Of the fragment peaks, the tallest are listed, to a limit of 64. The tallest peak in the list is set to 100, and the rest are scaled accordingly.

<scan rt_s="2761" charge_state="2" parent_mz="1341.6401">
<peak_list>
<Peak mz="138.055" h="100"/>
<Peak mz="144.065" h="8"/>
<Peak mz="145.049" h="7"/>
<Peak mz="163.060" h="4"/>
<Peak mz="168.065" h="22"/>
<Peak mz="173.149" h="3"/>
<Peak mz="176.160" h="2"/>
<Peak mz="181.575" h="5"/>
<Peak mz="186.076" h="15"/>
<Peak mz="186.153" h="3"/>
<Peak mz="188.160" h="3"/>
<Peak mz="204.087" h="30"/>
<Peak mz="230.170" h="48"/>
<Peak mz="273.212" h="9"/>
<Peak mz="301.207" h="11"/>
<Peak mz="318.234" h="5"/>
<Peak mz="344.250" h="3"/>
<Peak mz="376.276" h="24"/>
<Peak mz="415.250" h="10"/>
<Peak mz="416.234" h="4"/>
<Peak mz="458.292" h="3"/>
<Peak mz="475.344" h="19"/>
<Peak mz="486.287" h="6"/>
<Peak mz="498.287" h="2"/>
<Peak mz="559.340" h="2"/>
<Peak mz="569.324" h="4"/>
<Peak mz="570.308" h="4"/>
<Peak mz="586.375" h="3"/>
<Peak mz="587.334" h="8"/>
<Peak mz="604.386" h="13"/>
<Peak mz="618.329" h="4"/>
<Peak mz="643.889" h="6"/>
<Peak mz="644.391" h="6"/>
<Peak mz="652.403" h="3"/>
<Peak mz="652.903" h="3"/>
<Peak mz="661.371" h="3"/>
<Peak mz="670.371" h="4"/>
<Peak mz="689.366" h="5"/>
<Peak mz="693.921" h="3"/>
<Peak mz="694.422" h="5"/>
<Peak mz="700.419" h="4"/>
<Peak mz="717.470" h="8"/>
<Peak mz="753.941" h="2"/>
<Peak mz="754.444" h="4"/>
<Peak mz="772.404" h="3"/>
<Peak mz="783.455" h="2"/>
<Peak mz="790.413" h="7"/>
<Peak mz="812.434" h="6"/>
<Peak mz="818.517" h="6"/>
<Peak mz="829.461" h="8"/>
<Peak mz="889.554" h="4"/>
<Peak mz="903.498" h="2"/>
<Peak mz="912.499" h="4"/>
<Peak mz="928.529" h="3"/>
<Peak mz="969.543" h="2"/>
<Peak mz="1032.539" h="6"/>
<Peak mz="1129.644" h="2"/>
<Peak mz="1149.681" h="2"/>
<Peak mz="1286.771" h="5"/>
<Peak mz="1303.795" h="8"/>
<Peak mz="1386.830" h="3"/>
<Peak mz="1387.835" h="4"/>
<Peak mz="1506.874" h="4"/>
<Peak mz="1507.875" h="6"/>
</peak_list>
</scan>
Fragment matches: y_1+ at 376.28 | y_2+ at 475.34 | y_3+ at 604.39 | y_4+ at 717.47 | y_5+ at 818.52 | y_6+ at 889.55 | b_1+ at 301.21 | b_2+ at 415.25 | b_3+ at 486.29 | b_4+ at 587.33 | b_5+ at 700.42 | b_6+ at 829.46 | b_7+ at 928.53 | y_3-H2O+ at 586.38 | b_4-H2O+ at 569.32 | b_4-NH3+ at 570.31 | b_6-NH3+ at 812.43 | a_1+ at 273.21 | a_3+ at 458.29 | a_4+ at 559.34 | ox HexNAc fragment at 138.06 | ox HexNAc fragment at 144.07 | ox HexNAc-2H2O at 168.07 | ox HexNAc-H2O at 186.08 | ox HexNAc at 204.09 | Y0++ at 652.40 | Y1++ at 753.94 | Y0+ at 1303.80 | Y1+ at 1506.87 | intact tag at 230.17 | Y0++ M+1 at 652.90 | Y1++ M+1 at 754.44 | Y1+ M+1 at 1507.88
Match: (tmt)-AN(HexNAc2Hex6)ATIEVK(tmt) (confidence 0.90)
Calculated monoisotopic mass: 2681.2670 Da
Explained intensity: 77%
Bond coverage: 7 of 7
From protein: Neuroplastin (Nptn, P97300)
Location: 227-234
Taxon: Mus musculus
Precursor neutral mass: 2681.266 Da
Order taken from the database: none

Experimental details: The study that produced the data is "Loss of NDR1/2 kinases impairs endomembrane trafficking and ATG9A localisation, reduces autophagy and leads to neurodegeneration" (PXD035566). The sample under study is from Mus musculus. Conditions of this sample: strain: C57BL/6J background; material: hippocampus; time: postnatal day 20; extract: total proteome (phospho-enrichment flow-through), high-pH reversed-phase fraction; tmt mix: 5 control and 5 Ndr1/2 double knockout hippocampi; fraction: high-pH fraction 4. Digestion protease: trypsin. Spectra were recorded on Orbitrap Eclipse using HCD fragmentation.